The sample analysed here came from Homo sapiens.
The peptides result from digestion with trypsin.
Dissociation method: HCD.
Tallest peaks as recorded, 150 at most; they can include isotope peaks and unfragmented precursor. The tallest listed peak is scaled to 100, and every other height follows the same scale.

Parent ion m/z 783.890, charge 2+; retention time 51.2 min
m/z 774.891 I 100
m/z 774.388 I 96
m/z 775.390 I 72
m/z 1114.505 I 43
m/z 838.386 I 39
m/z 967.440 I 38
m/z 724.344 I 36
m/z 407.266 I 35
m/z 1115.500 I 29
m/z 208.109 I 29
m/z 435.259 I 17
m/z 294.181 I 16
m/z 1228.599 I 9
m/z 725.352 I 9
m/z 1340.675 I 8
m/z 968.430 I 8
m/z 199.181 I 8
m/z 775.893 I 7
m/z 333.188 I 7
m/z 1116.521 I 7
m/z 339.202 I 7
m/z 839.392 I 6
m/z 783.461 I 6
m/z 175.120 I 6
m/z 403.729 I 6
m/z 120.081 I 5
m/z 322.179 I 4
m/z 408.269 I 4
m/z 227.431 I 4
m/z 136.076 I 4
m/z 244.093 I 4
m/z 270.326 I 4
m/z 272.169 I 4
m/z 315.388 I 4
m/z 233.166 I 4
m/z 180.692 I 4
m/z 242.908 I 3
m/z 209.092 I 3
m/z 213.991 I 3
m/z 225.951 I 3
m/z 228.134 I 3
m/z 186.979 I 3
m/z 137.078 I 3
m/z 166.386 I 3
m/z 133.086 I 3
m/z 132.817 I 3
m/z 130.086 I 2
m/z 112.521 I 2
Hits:
#1 QPIIFENPMYSAR selected as M+1 (0.90)
Modified residues: none | Molecular formula: C71H108N18O20S | Intensity explained: 79% | Backbone bonds with an ion: 8 of 12 | Protein match: Low-density lipoprotein receptor-related protein 2 (LRP2, P98164) | Protein's organism: Homo sapiens | Measured neutral mass: 1565.765 Da (M+1 peak) | Stretches of unproven order: Q1-P2, P8-Y10, S11-A12
Matched peaks:
120.081  imm(F)
136.076  imm(Y)
175.120  y1
208.109  b2-H2O
209.092  b2-NH3
244.093  internal EN
322.179  b3-NH3
333.188  y3
339.202  b3
435.259  b4-NH3
724.344  y6
725.352  y6 13C
774.388  parent-H2O++
774.891  parent-NH3++
775.390  parent-NH3++ 13C
775.893  parent-NH3++ 13C2
838.386  y7
839.392  y7 13C
967.440  y8
1114.505  y9
1115.500  y9 13C
1340.675  y11